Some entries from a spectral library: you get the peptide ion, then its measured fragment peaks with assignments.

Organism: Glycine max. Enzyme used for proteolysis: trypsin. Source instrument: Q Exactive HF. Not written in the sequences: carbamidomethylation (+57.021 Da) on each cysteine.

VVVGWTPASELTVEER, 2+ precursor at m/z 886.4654
129.1018 43
130.0651 53
136.0751 39
159.0916 222 immonium W
169.0967 44 int(PA)
171.1490 277 a2
175.1190 105 y1
199.1440 433 b2
244.1080 102 int(GW)
256.1651 57 int(VVG)
270.1808 41
304.1616 80 y2
340.2010 50
343.1758 125 int(VGW)
345.1556 70 int(GWT)
355.2339 77 b4
414.2473 56
426.2129 66
442.2435 77 int(VVGW)
444.2234 97 int(VGWT)
513.3174 74 a5
525.2840 41
541.3146 38 b5
543.2971 39
633.3222 57 y5
642.3614 44 b6
746.4022 77 y6
796.3603 50
875.4532 43 y7
962.4799 76 y8
1033.5159 72 y9
1130.5680 999 y10
1154.4606 50
1187.5969 74
1231.6154 332 y11
1317.5513 63
1417.6852 80 y12
1474.7152 197 y13
1573.7866 84 y14
1574.7460 53
Estimated confidence: 99%

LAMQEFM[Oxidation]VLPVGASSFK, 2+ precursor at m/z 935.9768
129.1017 253 y1-H2O
136.0752 241
138.0546 228
147.1124 216 y1
157.1335 60 a2
168.0651 77
169.1329 58
183.1490 356
185.1281 215 b2
197.1285 92
199.1798 62
204.0864 188
211.1438 317
213.0873 151
215.1389 62
249.1240 176
260.1066 261
277.1187 230
294.1815 70 y2
326.1705 88
343.1974 390
360.1564 137
389.1515 67 int(MQE)
441.1986 69
468.2462 154 y4
596.3075 281 y6
597.2998 59
792.4240 999 y8
833.3856 214
905.5067 313 y9
1004.5710 85 y10
1005.5872 59
1029.4971 157
1085.5471 430
1087.5803 91
1234.6967 151
1361.6971 68
1363.7059 67
1434.7015 77
1461.7163 166
Estimated confidence: 85%
Close rivals: LAM[Oxidation]QEFMVLPVGASSFK (prob. 10%)

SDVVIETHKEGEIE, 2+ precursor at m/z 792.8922
110.0712 38 immonium H
129.1012 19
148.0600 41 y1
171.1487 47 int(VV-CO)
175.0708 38 a2
175.1184 49
185.1642 35
199.1436 58 int(VV)
203.0658 169 b2
239.1129 32 int(TH)
243.1335 49 y2-H2O
244.1661 24
261.1424 90 y2
266.1602 47 int(HK)
274.1395 59 a3
301.1515 27
302.1342 999 b3
367.2072 31 int(THK)
373.2086 49 a4
401.2034 328 b4
448.2262 46
496.2506 53 int(ETHK)
682.3232 40
704.3484 153 y6
795.4026 54
811.3573 103
841.3967 47 y7
924.4410 210 y8-H2O
942.4514 128 y8
1009.5352 42 b9
1037.5214 112
1053.4928 52 y9-H2O
1071.4885 182 y9
1184.5793 200 y10
1283.6559 105 y11
Estimated confidence: 99%

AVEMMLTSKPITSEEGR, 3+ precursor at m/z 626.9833
132.0765 93
136.0756 152
143.1179 685 a2
147.1129 94
159.0914 69
171.1127 384 b2
175.1190 102 y1
177.1019 70
183.1492 122
185.0915 65
215.1391 208 int(LT)
216.1339 178 int(SK)
232.1402 167 y2
233.0954 77 int(EM-CO)
243.1327 96
261.0900 144 int(EM)
263.0876 86 int(MM)
275.0801 98
300.1543 195 b3
317.1821 72 int(TSK)
318.0682 66
333.1909 102
374.1188 84 int(EMM-H2O)
392.1284 81 int(EMM)
548.3188 95
577.2532 78 y5
601.3304 64
678.3040 216 y6
790.3958 60 y14++
791.3896 98 y7
847.4314 115
854.9201 68 y15++
881.4218 67
888.4412 999 y8
921.4688 62
978.4814 102
1010.4635 72
1103.5664 117 y10
1204.6196 119 y11
1205.6069 81
Estimated confidence: 99%

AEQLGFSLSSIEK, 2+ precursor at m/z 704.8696
101.0714 618 immonium Q
102.0554 95 immonium E
120.0810 999 immonium F
129.1023 136 y1-H2O
130.0862 70 y1-NH3
136.0756 440
147.1128 133 y1
155.0815 98
169.1328 69
173.0919 290 a2
175.1190 106
177.1022 68
197.1283 124
201.0870 367 b2
214.1545 117
233.1648 187
244.1653 172
258.1086 104 int(EQ)
258.1439 94 y2-H2O
276.1556 83 y2
283.1440 342
306.1447 73
311.1384 130 b3-H2O
329.1453 463 b3
385.1910 72
429.2126 68
454.3029 104
476.2712 121 y4
563.3038 186 y5
597.2823 85
676.3864 104 y6
763.4180 215 y7
793.4012 553
910.4823 106 y8
967.5093 435 y9
976.5847 68
997.4929 135
1080.5909 160 y10
1098.5388 200
1148.6193 72
Estimated confidence: 99%

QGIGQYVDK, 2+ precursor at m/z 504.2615
70.0660 73
72.0815 383 immonium V
84.0449 215 immonium Q-NH3
84.0813 316 immonium K-NH3
86.0969 999 immonium L/I
101.0714 233 a1
104.0532 169
110.0716 502
120.0809 170
129.1022 325 y1-H2O
130.0862 331 y1-NH3
136.0756 264 immonium Y
141.0654 56
143.1178 153
147.1126 442 y1
158.0920 57 a2
168.0764 163 b2-H2O
169.0607 121 b2-NH3
175.0898 112
175.1192 58
186.0871 269 b2
195.0875 125
203.0849 59
246.1559 124
254.1495 180
262.1394 434 y2
282.1442 125 b3-NH3
299.1715 75 b3
318.1763 74
339.1636 66 b4-NH3
349.1498 135 int(GQY)
361.2095 116 y3
466.2406 125 b5-H2O
467.2289 83 b5-NH3
495.2547 64 prec-H2O++
510.2116 62
524.2725 163 y4
629.3043 119 b6-H2O
630.2992 60
709.3508 268 y6
Estimated confidence: 99%